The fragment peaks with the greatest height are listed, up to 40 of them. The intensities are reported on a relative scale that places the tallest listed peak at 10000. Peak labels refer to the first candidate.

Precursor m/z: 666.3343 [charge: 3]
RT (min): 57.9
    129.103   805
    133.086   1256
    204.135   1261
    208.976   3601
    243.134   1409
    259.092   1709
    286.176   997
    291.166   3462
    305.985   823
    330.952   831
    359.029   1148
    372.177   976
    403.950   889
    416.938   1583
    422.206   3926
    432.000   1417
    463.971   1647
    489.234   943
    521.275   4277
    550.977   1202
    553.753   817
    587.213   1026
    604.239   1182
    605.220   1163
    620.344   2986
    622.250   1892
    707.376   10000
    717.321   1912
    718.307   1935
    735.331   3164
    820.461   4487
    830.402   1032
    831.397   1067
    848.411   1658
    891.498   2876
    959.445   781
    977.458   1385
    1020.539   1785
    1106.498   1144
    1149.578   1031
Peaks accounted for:
204.135,y(2)
291.166,y(3)
422.206,y(4)
521.275,y(5)
620.344,y(6)
707.376,y(7)
820.461,y(8)
891.498,y(9)
1020.539,y(10)
1149.578,y(11)
622.250,b(5)
735.331,b(6)
848.411,b(7)
977.458,b(8)
1106.498,b(9)
129.103,y(1)-H2O
604.239,b(5)-H2O
605.220,b(5)-NH3
717.321,b(6)-H2O
718.307,b(6)-NH3
830.402,b(7)-H2O
959.445,b(8)-H2O
243.134,EI internal
259.092,EE internal
286.176,SVV internal
372.177,LEE internal
Top hit: QYNSEILEEAISVVMSGK
How sure: 0.99
Mass error: -0.6 ppm; Matched intensity: 76%; Taxon: Homo sapiens; Precursor neutral mass: 1995.981 Da; Order taken from the database: Q1-E5, G17-K18

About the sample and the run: Origin (species): Homo sapiens. The proteins had been digested by trypsin. Note that fragmentation was by HCD.